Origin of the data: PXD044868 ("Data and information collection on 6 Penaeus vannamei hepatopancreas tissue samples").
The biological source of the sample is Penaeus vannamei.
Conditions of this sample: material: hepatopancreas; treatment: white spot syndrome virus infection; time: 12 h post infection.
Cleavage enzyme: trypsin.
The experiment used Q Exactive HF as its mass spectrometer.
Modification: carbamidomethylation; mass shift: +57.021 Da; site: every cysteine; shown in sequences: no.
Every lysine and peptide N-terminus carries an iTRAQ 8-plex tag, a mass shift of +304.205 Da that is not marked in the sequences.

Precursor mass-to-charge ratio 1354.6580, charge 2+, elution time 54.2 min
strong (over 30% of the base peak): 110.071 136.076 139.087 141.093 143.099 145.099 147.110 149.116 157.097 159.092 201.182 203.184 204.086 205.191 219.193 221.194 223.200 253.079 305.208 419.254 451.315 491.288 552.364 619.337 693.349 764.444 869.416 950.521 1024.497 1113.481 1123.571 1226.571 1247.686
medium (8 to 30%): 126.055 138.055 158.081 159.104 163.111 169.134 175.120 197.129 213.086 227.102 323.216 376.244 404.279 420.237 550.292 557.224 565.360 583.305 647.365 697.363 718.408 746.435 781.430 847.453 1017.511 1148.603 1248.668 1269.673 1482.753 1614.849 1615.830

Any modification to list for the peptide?
No modifications to list.

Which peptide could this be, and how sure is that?
NMFGDEDLPEWFAASENK
Certainty: 0.99
Lower-ranked matches: none close

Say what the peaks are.
451.32 [y1+], 693.35 [y9++], 1113.48 [b7+], 419.25 [b1+], 159.09 [W immonium], 869.42 [b5+], 1226.57 [b8+], 565.36 [y2+], 550.29 [b2+], 781.43 [y4+], 1482.75 [y10+], 697.36 [b3+]

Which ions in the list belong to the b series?
b1, b2, b3, b5, b7 and b8.

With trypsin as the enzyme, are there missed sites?
No missed cleavages.

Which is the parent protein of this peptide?
Putative rRNA methyltransferase (C7M84_018168, A0A3R7QDA6), residues 607 to 624.